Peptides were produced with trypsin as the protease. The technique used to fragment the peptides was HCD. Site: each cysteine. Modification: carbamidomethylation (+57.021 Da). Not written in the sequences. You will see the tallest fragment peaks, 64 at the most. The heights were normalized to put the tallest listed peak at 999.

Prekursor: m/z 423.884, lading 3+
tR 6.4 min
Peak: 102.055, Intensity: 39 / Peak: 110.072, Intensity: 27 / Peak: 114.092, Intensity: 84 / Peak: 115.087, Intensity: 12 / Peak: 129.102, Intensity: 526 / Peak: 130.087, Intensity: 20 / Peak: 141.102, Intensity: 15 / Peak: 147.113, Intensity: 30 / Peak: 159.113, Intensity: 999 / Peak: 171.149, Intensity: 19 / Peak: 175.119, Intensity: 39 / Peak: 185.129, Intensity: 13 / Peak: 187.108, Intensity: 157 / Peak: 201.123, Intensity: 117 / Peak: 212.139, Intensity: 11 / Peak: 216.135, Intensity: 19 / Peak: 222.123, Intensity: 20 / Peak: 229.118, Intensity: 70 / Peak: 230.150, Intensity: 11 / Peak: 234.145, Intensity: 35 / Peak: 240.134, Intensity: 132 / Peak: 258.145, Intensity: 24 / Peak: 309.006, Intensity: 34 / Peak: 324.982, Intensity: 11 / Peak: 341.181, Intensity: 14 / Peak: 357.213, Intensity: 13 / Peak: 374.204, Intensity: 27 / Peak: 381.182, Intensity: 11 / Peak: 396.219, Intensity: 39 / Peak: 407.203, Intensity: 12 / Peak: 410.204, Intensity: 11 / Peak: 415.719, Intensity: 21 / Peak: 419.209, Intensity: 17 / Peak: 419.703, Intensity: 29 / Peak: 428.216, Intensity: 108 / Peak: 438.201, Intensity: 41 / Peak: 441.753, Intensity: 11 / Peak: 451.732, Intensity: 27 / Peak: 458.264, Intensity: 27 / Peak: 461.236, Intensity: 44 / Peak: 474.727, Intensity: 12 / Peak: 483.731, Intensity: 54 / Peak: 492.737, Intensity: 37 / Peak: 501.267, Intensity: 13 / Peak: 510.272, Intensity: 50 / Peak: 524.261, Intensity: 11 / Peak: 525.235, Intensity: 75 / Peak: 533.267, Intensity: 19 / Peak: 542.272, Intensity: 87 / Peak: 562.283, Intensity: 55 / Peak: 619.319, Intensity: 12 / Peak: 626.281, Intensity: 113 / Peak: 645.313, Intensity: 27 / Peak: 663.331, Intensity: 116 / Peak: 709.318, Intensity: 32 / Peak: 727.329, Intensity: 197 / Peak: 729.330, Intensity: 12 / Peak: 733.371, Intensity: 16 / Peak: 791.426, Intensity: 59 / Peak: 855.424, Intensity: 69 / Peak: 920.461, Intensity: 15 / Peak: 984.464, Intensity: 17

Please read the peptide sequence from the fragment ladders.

Since the precursor at m/z 423.884 has charge 3+, its neutral mass is 1268.630 Da.

y series, read from the C-terminus, beginning at water plus a proton (19.018):
y1 147.113: +128.095 = K
y2 234.145: +87.032 = S
y3 381.182: +147.037 = M(+15.99)
y4 438.201: +57.019 = G
y5 525.235: +87.034 = S
y6 626.281: +101.046 = T
y7 727.329: +101.048 = T
y8 855.424: +128.095 = K
y9 984.464: +129.040 = E
From the last y ion to the whole peptide (MH+): 285.17 = a gap, left open

The steps fix [285.17]EKTTSGM[Oxidation]SK, where a mass stands for residues that they leave open.

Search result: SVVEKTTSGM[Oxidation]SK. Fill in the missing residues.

- SVV: calculated 285.169, observed 285.17
Calculated mass 1268.628 Da; observed 1268.630 Da.

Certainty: 99%
Peak annotations: 102.06 -> immonium E | 129.10 -> y1-H2O | 130.09 -> y1-NH3 | 147.11 -> y1 | 159.11 -> a2 | 187.11 -> b2 | 201.12 -> internal-VE-CO | 212.14 -> internal-KT-H2O | 216.14 -> y2-H2O | 229.12 -> internal-VE | 230.15 -> internal-KT | 234.15 -> y2 | 240.13 -> internal-EK-H2O | 258.15 -> internal-EK | 357.21 -> internal-VEK | 374.20 -> y4-CH4SO | 381.18 -> y3 | 396.22 -> y8-CH4SO++ | 419.21 -> y8-H2O++ | 419.70 -> y8-NH3++ | 428.22 -> y8++ | 438.20 -> y4 | 458.26 -> internal-VEKT | 461.24 -> y5-CH4SO | 483.73 -> y9-H2O++ | 492.74 -> y9++ | 510.27 -> y10-CH4SO++ | 525.24 -> y5 | 533.27 -> y10-H2O++ | 542.27 -> y10++ | 562.28 -> y6-CH4SO | 626.28 -> y6 | 663.33 -> y7-CH4SO | 709.32 -> y7-H2O | 727.33 -> y7 | 791.43 -> y8-CH4SO | 855.42 -> y8 | 984.46 -> y9